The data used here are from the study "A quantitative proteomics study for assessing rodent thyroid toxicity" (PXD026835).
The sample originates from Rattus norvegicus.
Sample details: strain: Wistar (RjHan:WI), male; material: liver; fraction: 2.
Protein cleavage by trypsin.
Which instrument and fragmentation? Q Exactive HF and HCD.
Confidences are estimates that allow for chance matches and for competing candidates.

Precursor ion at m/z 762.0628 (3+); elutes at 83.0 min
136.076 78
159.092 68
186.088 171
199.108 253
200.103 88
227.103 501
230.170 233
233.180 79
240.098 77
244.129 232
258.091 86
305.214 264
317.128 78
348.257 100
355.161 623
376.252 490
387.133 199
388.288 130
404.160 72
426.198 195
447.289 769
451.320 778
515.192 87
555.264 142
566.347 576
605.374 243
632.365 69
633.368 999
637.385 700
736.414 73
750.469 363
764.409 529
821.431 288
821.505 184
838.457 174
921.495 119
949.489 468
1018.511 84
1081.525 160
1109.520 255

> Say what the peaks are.
451.320 = y1, 566.347 = y2, 637.385 = y3, 750.469 = y4, 821.505 = y5, 376.252 = b1, 447.289 = b2, 633.368 = b3, 764.409 = b4, 821.431 = b5, 949.489 = b6, 1109.520 = b7, 348.257 = a1, 605.374 = a3, 736.414 = a4, 921.495 = a6, 1081.525 = a7, 186.088 = internal GQ, 199.108 = internal PE-CO, 200.103 = internal QA, 227.103 = internal PE, 258.091 = internal C[+57.0215]P, 317.128 = internal MGQ, 355.161 = internal PEQ, 387.133 = internal C[+57.0215]PE, 426.198 = internal PEQA, 515.192 = internal QC[+57.0215]PE, 159.092 = Imm-W, 305.214 = intact tag

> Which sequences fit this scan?
[+304.2071]-AAWMGQC[+57.0215]PEQALADK[+304.2071], 99%